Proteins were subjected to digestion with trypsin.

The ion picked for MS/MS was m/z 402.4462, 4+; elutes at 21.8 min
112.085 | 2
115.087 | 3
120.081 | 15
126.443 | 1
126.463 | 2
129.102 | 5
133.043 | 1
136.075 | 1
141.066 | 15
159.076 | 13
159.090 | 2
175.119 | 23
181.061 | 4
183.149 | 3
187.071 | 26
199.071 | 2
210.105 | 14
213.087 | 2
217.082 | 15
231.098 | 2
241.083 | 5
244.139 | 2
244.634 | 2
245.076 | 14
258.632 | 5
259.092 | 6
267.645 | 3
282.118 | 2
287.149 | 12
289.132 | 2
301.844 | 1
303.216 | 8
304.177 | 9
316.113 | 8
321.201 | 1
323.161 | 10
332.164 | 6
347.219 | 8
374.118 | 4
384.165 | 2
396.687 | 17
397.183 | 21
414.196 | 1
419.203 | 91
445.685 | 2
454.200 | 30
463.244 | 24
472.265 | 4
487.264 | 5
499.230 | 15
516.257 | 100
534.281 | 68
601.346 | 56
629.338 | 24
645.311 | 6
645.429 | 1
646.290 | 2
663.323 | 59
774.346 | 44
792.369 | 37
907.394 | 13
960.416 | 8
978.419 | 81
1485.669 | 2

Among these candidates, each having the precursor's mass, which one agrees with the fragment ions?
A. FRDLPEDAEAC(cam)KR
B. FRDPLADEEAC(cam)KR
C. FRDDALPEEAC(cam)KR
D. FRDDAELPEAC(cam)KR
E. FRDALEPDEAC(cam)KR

Choice B (FRDPLADEEAC(cam)KR). Counting the matched b and y ions gives 12 for A, 17 for B, 12 for C, 10 for D and 10 for E.

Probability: 99%
Fragment matches: 112.085 is Imm-R-NH3, 120.081 is Imm-F, 133.043 is Imm-C(cam), 159.076 is int. AD-CO, 175.119 is y(1), 187.071 is int. AD, 210.105 is b(3)++, 213.087 is int. DP, 217.082 is int. DE-CO, 231.098 is int. EE-CO, 241.083 is int. EE-H2O, 245.076 is int. DE, 258.632 is b(4)++, 259.092 is int. EE, 267.645 is y(4)++, 287.149 is b(2)-NH3, 289.132 is int. C(cam)K, 303.216 is y(2), 304.177 is b(2), 316.113 is int. ADE, 323.161 is y(5)-H2O++, 332.164 is y(5)++, 374.118 is int. DEE, 396.687 is y(6)++, 419.203 is b(3), 445.685 is y(7)-NH3++, 454.200 is y(7)++, 463.244 is y(3), 499.230 is b(4)-NH3, 516.257 is b(4), 534.281 is y(4), 601.346 is a(5), 629.338 is b(5), 645.311 is y(5)-H2O, 663.323 is y(5), 792.369 is y(6), 907.394 is y(7), 960.416 is y(8)-H2O